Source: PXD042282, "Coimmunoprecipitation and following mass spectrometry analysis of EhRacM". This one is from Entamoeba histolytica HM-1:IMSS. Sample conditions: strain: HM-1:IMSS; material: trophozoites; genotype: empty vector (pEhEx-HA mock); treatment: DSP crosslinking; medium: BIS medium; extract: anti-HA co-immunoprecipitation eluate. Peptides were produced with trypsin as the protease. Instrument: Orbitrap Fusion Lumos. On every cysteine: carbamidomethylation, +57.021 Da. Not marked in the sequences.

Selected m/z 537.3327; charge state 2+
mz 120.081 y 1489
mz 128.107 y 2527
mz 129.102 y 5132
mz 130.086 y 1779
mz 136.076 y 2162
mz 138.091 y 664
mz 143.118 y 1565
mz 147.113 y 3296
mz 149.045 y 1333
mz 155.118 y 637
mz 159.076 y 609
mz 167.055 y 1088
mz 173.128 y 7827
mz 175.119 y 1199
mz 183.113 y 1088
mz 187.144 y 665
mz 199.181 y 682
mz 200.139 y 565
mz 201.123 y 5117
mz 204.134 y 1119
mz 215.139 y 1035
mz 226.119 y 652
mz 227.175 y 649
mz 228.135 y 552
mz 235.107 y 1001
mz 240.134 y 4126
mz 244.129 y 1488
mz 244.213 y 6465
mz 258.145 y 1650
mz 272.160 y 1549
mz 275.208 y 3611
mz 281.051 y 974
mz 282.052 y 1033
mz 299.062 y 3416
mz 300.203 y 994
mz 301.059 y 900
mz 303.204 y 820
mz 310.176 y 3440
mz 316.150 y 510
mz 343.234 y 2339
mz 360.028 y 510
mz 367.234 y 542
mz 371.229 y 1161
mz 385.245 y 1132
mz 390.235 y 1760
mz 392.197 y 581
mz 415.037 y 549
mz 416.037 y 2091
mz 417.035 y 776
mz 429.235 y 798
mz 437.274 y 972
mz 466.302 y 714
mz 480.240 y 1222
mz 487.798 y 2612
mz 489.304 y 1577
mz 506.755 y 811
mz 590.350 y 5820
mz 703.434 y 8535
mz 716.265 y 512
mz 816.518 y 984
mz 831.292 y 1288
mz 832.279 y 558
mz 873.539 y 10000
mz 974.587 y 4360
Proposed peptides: {"VTGIITVDKK": "99%"}
Mods: none; Molecular formula: C48H88N12O15; Precursor error: +1.5 ppm; Protein match: Nuclease domain containing protein (EHI_101240, C4M8B5); Species: Entamoeba histolytica
Fragment ions: y1 +K 147.113; y2 +K 275.208; y3 +D 390.235; y4 +V 489.304; y5 +T 590.350; y6 +I 703.434; y7 +I 816.518; y8 +G 873.539; y8(2+) 437.274; y9 +T 974.587; y9(2+) 487.798; b2 +VT 201.123; b3 +G 258.145; b4 +I 371.229; y1-18 129.102; y1-17 130.086; b2-18 183.113; b3-18 240.134; b5-18 466.302; a2 173.128; a4 343.234; internal TG 159.076; internal IT-28 187.144; internal II-28 199.181; internal IT 215.139; internal II 227.175; internal DK 244.129; internal TGI 272.160; internal TVD 316.150; internal TGII 385.245; internal ITVD 429.235